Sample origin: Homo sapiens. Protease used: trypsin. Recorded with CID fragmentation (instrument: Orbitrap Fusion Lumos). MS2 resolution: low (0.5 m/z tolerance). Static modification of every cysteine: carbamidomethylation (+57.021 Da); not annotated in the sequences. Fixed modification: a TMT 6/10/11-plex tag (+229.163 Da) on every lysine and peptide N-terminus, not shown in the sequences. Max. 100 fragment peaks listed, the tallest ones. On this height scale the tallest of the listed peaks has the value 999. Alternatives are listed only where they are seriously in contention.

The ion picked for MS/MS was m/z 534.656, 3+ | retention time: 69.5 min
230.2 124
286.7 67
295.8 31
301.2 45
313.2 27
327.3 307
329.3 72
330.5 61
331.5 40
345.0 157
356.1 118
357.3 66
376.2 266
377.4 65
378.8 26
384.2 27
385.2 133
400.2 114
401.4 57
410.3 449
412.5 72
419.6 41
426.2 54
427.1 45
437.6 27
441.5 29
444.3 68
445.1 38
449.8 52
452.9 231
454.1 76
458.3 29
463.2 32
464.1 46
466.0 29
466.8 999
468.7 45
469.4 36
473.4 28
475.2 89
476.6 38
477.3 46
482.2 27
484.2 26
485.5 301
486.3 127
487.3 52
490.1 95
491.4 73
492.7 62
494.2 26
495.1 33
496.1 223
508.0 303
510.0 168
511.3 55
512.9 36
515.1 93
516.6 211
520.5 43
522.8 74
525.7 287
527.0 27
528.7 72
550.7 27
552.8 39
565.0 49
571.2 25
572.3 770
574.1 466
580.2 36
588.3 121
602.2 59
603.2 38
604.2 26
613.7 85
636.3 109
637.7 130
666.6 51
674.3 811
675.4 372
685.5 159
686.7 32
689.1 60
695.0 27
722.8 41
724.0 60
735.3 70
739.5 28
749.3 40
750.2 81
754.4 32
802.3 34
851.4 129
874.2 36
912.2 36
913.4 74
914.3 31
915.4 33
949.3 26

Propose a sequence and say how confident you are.
VAPRPS(ph)IPVK
How sure: 99%

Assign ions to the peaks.
327.3 [b4²⁺], 329.3 [b1], 376.2 [y1], 377.4 [y1+i], 400.2 [b2], 410.3 [b6-H3PO4²⁺], 466.8 [b7-H3PO4²⁺], 475.2 [y2 or y6²⁺], 572.3 [y3], 588.3 [y9-H3PO4²⁺], 613.7 [b9²⁺], 636.3 [b4-NH3], 637.7 [y9²⁺], 685.5 [y4]

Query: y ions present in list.
y1, y3, y4 and y9.